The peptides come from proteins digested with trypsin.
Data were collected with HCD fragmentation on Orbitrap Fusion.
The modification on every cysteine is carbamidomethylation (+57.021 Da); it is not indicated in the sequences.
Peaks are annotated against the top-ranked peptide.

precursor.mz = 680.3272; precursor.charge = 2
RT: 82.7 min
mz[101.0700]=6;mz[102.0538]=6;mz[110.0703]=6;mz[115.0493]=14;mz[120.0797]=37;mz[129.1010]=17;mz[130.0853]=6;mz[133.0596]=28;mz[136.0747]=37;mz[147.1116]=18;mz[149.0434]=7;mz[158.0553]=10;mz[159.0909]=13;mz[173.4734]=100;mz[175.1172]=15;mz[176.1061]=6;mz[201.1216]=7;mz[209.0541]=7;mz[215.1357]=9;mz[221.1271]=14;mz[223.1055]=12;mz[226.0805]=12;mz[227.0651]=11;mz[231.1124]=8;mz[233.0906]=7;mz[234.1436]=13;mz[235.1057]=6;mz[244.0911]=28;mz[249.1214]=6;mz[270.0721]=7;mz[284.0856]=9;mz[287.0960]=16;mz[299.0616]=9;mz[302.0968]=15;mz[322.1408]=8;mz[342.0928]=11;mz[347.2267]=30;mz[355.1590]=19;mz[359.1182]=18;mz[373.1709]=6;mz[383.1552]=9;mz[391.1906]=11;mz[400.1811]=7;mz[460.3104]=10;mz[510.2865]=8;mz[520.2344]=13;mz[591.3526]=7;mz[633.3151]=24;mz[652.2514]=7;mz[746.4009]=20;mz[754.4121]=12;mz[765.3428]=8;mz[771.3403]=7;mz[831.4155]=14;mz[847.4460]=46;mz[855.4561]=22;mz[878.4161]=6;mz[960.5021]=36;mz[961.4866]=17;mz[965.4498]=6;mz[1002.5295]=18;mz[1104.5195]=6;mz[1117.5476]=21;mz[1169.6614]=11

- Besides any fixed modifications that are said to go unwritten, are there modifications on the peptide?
  None.

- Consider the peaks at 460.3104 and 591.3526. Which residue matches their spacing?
  The gap amounts to 131.0422; the matching residue is methionine (M) at residue mass 131.0405.

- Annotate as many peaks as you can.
  147.11 -> y1+ +K, 234.14 -> y2+ +S, 347.23 -> y3+ +L, 460.31 -> y4+ +I, 591.35 -> y5+ +M, 754.41 -> y6+ +Y, 855.46 -> y7+ +T, 1002.53 -> y8+ +F, 1117.55 -> y9+ +D, 129.10 -> y1-H2O+, 130.09 -> y1-NH3+, 226.08 -> b2-NH3+, 101.07 -> immonium Q, 120.08 -> immonium F, 136.07 -> immonium Y

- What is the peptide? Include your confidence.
  NQDFTYMILSK (prob. 0.90)

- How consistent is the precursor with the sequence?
  -10.4 ppm, based on a calculated m/z of 680.3343.